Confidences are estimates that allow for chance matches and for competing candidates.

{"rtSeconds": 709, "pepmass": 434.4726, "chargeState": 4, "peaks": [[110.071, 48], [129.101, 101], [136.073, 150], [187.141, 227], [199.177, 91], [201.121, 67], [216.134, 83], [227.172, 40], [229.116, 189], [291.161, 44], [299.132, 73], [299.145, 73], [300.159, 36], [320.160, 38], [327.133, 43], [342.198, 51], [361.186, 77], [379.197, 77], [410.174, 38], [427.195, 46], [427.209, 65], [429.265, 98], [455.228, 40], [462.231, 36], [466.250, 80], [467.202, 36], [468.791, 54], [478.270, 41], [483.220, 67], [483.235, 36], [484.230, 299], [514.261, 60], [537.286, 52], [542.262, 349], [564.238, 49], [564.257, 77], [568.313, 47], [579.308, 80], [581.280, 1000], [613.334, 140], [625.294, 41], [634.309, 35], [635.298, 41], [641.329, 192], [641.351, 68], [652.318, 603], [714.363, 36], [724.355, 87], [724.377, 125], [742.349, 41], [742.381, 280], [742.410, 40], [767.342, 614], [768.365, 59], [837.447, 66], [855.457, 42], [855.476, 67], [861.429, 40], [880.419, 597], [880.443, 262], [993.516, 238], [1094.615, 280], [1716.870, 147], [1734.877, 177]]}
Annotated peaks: 110.07: imm H, 136.07: imm Y, 199.18: int II-CO, 201.12: int VT, 216.13: b2, 227.17: int II, 229.12: int ID, 299.15: int YY-CO, 300.16: int IDA, 327.13: int YY, 342.20: int IID, 361.19: b3-H2O, 379.20: b3, 410.17: y3-NH3, 427.21: y3, 455.23: int KYY, 467.20: y4-NH3, 484.23: y4, 514.26: a4, 542.26: b4, 564.26: y5-NH3, 581.28: y5, 613.33: a5, 634.31: y6-H2O, 635.30: y6-NH3, 641.33: b5, 652.32: y6, 714.36: b13-H2O++, 724.38: b6-H2O, 742.38: b6, 767.34: y7, 837.45: b7-H2O, 855.46: b7, 880.42: y8, 993.52: y9, 1734.88: prec
Shortlist:
- SKYYVTIIDAPGHRD - 99%
Modified residues: none; Formula: C78H119N21O24; Theoretical neutral mass: 1733.8737 Da; Precursor error: -7.1 ppm; Bond coverage: 11 of 14; Neutral mass: 1733.861 Da; Residues the ladder does not order: S1-K2, H13-D15

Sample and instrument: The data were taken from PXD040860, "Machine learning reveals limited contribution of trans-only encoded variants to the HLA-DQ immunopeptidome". The sample material stems from Homo sapiens. HLA-DQ-bound peptides were purified with an HLA-DQ-specific antibody from 16 HLA-homozygous B lymphoblastoid cell lines covering 14 frequent HLA-DQ molecules. The data were used to train and evaluate a peptide presentation predictor and to test whether trans-only HLA-DQ alpha/beta variants contribute to the HLA-DQ immunopeptidome. Each cell line's eluate was fractionated by reversed-phase HPLC, and each fraction was run separately. Experimental condition: run type: fraction series; strain: IHW09060; material: HLA-homozygous B lymphoblastoid cells; medium: RPMI with 15% fetal bovine serum and sodium pyruvate; extract: HLA-DQ-bound peptides (SPVL3 antibody affinity eluate); fraction: RP-HPLC fraction 20. Digestion: none; peptides measured without protease treatment. Note that the instrument was TripleTOF 5600.